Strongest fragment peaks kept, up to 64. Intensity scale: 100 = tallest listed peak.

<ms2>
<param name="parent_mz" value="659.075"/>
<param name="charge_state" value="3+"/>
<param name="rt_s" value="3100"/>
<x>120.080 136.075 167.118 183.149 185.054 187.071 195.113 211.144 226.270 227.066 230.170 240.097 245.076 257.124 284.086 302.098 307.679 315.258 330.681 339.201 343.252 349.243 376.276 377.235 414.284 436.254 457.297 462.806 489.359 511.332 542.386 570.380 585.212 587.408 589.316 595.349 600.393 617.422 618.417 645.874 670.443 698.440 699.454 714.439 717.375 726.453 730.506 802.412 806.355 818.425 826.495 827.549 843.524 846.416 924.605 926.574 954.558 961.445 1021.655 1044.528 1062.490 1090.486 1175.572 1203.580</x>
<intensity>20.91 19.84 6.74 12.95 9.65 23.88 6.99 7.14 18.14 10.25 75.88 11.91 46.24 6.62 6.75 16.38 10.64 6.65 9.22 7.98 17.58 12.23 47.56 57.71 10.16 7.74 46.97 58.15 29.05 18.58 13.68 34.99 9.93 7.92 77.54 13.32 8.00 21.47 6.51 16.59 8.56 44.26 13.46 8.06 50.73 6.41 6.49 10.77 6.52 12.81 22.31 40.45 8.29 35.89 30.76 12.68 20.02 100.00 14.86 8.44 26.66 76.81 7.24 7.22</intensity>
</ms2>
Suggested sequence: [+229.1629]-INLQQQPPPLQIK[+229.1629] (confidence 99%)
Chemical formula: C85[13C]8H157N21[15N]2O23; Share of listed intensity explained: 41%; Protein match: TOX high mobility group box family member 4 (TOX4, O94842); Position in protein: 482-494; Taxon: Homo sapiens; Measured neutral mass: 1974.203 Da; Order not fixed by the main ion series: none
Explained peaks:
376.276: y1
489.359: y2
617.422: y3
730.506: y4
827.549: y5
414.284: y5^2
924.605: y6
462.806: y6^2
1021.655: y7
511.332: y7^2
343.252: b1
457.297: b2
570.380: b3
698.440: b4
826.495: b5
954.558: b6
600.393: y3-NH3
315.258: a1
542.386: a3
670.443: a4
339.201: int. PLQ
436.254: int. PPLQ
230.170: intact tag

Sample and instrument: Taxonomy: Homo sapiens. Sample conditions: strain: SaOS-2; material: osteosarcoma cells; tmt mix: MST4 overexpression and empty vector control, three replicates each. enzyme=trypsin. Fragmentation: HCD; instrument: Orbitrap Fusion.